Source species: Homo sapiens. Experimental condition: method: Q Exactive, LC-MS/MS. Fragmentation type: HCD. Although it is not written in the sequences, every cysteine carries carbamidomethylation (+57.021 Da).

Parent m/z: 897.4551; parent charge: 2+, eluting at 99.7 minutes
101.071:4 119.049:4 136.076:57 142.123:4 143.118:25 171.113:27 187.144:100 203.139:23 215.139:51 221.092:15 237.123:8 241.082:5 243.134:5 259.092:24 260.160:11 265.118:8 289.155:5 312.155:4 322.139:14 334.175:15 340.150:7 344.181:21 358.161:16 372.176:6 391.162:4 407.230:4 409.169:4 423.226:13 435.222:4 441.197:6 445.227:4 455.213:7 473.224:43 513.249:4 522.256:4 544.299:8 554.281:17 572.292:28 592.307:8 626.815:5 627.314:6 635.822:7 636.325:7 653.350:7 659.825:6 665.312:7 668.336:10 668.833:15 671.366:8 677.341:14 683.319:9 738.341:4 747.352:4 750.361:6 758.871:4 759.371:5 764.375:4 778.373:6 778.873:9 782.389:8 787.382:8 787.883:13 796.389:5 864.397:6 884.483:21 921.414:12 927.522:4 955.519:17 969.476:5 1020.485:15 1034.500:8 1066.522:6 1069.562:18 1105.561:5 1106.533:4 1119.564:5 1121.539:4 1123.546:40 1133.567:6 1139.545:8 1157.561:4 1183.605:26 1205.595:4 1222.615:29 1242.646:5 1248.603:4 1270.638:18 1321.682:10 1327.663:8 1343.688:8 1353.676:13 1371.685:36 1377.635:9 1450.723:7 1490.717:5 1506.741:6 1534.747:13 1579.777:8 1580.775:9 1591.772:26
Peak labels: 136.076 is Imm-Y, 143.118 is int(GL-CO), 171.113 is int(GL), 187.144 is a2, 203.139 is y2, 215.139 is b2, 221.092 is int(YG), 237.123 is int(TY-CO), 241.082 is int(EE-H2O), 243.134 is int(IE), 259.092 is int(EE), 260.160 is y3, 265.118 is int(TY), 322.139 is int(TYG), 334.175 is int(YGL), 340.150 is int(EEV-H2O), 344.181 is b3, 358.161 is int(EEV), 372.176 is int(IEE), 409.169 is int(STYG), 423.226 is y4, 435.222 is int(TYGL), 445.227 is a4, 455.213 is b4-H2O, 473.224 is b4, 544.299 is a5, 554.281 is b5-H2O, 572.292 is b5, 592.307 is b11++, 626.815 is b12-H2O++, 627.314 is b12-NH3++, 635.822 is b12++, 636.325 is b12++ M+1, 653.350 is b6-H2O, 671.366 is b6, 677.341 is b13-H2O++, 758.871 is b14-H2O++, 759.371 is b14-NH3++, 787.382 is b15-H2O++, 787.883 is b15-H2O++ M+1, 796.389 is b15++, 884.483 is b8, 927.522 is a9, 955.519 is b9, 1066.522 is y10, 1069.562 is b10, 1123.546 is y11, 1183.605 is b11, 1205.595 is y12-NH3, 1222.615 is y12, 1242.646 is a12, 1270.638 is b12, 1321.682 is y13, 1343.688 is a13, 1353.676 is b13-H2O, 1371.685 is b13, 1450.723 is y14, 1534.747 is b14, 1579.777 is y15, 1580.775 is y15 M+1, 1591.772 is b15
Likeliest peptide: TIEEVVGRANNSTYGLA 0.99
Modified residues: none
Calculated monoisotopic mass: 1792.8955 Da
Share of listed intensity explained: 80%
Measured neutral mass: 1792.896 Da
Residues whose order the peaks leave open: T1-I2, L16-A17